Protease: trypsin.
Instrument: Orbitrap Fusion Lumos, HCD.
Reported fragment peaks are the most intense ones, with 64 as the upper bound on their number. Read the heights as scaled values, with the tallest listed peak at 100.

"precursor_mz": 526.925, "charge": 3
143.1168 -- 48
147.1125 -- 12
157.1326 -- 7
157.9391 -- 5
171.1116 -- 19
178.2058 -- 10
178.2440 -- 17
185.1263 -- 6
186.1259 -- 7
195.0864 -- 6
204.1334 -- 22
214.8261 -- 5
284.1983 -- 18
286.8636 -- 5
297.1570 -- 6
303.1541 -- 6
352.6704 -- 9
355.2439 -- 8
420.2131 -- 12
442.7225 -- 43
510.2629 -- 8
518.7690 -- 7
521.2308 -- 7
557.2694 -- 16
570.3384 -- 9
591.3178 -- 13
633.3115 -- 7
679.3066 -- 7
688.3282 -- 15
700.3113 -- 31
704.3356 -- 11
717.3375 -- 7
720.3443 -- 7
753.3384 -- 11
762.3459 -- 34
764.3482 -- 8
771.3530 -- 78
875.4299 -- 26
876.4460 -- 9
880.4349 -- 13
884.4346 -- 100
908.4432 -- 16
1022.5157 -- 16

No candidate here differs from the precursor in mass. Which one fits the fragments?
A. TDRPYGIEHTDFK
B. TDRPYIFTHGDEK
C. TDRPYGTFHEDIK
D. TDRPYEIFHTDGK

D (TDRPYEIFHTDGK). Matched ions (b and y): 3 for A, 2 for B, 2 for C and 10 for D.

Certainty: very high, 99%
What each peak is: {"762.3459": "b6", "875.4299": "b7", "204.1334": "y2", "557.2694": "y5", "688.3282": "b11^2", "147.1125": "y1", "420.2131": "y4", "704.3356": "y6", "352.6704": "y6^2", "633.3115": "b5", "186.1259": "y2-H2O", "679.3066": "b11-H2O^2"}